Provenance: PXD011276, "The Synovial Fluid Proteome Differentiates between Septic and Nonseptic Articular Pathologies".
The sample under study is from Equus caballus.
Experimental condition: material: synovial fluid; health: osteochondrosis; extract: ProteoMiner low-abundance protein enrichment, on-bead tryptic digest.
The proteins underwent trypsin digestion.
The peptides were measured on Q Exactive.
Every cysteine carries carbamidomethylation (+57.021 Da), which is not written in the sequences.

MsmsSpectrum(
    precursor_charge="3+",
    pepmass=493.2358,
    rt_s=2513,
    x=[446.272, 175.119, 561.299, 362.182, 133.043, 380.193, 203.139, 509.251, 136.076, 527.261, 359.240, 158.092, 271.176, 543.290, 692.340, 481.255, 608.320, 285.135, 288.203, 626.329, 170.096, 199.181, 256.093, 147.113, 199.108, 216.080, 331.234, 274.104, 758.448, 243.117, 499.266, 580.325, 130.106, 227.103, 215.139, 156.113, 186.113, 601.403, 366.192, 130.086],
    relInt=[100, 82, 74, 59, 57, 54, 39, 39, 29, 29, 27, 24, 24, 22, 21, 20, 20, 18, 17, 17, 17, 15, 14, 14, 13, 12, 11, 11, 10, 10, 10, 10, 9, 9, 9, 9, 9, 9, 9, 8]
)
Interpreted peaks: 133.043 is imm C(cam) | 158.092 is y1-NH3 | 175.119 is y1 | 215.139 is a2 | 256.093 is int(DSA-H2O) | 271.176 is y2-NH3 | 274.104 is int(DSA) | 285.135 is int(HF) | 288.203 is y2 | 359.240 is y3 | 362.182 is b3-H2O | 380.193 is b3 | 446.272 is y4 | 499.266 is a4 | 509.251 is b4-H2O | 527.261 is b4 | 543.290 is y5-H2O | 561.299 is y5 | 608.320 is b5-H2O | 626.329 is b5 | 692.340 is y6
Top hit: ELHFVCMDSALR
How sure: 0.99
Molecular formula: C63H100N18O19S2 | Calculated monoisotopic mass: 1476.6854 Da | Cleavages seen: 9 of 11 | Protein: ADAM metallopeptidase with thrombospondin type 1 motif 13 (ADAMTS13, A0A9L0SAN3) | Residues: 1047-1058 | Species: Equus caballus | Observed mass: 1476.686 Da